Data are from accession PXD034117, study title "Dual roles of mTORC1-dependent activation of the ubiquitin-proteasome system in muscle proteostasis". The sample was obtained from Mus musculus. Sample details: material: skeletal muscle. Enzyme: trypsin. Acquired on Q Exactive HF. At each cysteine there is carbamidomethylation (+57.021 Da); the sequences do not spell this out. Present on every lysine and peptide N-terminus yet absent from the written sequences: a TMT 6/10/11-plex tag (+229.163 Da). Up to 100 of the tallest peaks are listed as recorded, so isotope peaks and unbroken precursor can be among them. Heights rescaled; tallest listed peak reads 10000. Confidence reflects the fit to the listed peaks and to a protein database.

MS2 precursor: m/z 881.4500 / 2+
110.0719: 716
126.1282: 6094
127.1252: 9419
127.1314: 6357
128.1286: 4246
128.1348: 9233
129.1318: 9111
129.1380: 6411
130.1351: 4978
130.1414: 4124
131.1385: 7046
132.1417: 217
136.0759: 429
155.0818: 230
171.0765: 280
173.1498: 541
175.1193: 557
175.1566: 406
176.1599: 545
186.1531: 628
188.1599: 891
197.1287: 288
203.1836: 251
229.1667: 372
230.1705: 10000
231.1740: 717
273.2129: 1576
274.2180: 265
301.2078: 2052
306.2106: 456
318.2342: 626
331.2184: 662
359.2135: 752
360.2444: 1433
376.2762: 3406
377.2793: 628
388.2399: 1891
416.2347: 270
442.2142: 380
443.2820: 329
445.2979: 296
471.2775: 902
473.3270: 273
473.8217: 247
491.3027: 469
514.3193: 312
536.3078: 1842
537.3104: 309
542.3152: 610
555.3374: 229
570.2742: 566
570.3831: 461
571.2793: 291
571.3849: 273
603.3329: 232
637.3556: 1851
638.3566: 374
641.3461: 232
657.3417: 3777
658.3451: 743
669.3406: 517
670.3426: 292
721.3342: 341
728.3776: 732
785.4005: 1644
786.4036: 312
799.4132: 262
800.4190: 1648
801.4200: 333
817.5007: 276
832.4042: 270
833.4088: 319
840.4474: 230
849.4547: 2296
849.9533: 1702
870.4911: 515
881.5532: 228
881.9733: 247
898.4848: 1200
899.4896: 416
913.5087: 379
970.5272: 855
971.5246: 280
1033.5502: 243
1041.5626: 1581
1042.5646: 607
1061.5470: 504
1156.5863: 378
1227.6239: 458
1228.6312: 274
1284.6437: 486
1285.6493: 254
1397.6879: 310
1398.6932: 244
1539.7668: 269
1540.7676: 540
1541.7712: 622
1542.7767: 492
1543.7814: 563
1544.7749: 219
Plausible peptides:
1. ASM[Oxidation]ADAGLYTCK - 0.99
Chemical formula: C69[13C]8H126N16[15N]2O24S2; Monoisotopic mass: 1760.8843 Da; Intensity explained: 85%; Bonds covered: 11 of 11; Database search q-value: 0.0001; Organism: Mus musculus; Order not fixed by the main ion series: none
Annotated peaks:
- 126.1282: tag reporter
- 127.1252: tag reporter
- 127.1314: tag reporter
- 128.1286: tag reporter
- 128.1348: tag reporter
- 129.1318: tag reporter
- 129.1380: tag reporter
- 130.1351: tag reporter
- 130.1414: tag reporter
- 131.1385: tag reporter
- 132.1417: tag reporter isotope
- 136.0759: immonium Y
- 230.1705: intact tag
- 231.1740: intact tag isotope
- 273.2129: a1
- 274.2180: a1 isotope
- 301.2078: b1
- 360.2444: a2
- 376.2762: y1
- 377.2793: y1 isotope
- 388.2399: b2
- 471.2775: b3-CH4SO
- 536.3078: y2
- 537.3104: y2 isotope
- 542.3152: b4-CH4SO
- 637.3556: y3
- 638.3566: y3 isotope
- 657.3417: b5-CH4SO
- 658.3451: b5-CH4SO isotope
- 721.3342: b5
- 728.3776: b6-CH4SO
- 785.4005: b7-CH4SO
- 786.4036: b7-CH4SO isotope
- 800.4190: y4
- 801.4200: y4 isotope
- 849.4547: precursor-CH4SO^2
- 849.9533: precursor-CH4SO^2 isotope
- 898.4848: b8-CH4SO
- 899.4896: b8-CH4SO isotope
- 913.5087: y5
- 970.5272: y6
- 971.5246: y6 isotope
- 1041.5626: y7
- 1042.5646: y7 isotope
- 1061.5470: b9-CH4SO
- 1156.5863: y8
- 1227.6239: y9
- 1228.6312: y9 isotope
- 1397.6879: y11-CH4SO
- 1398.6932: y11-CH4SO isotope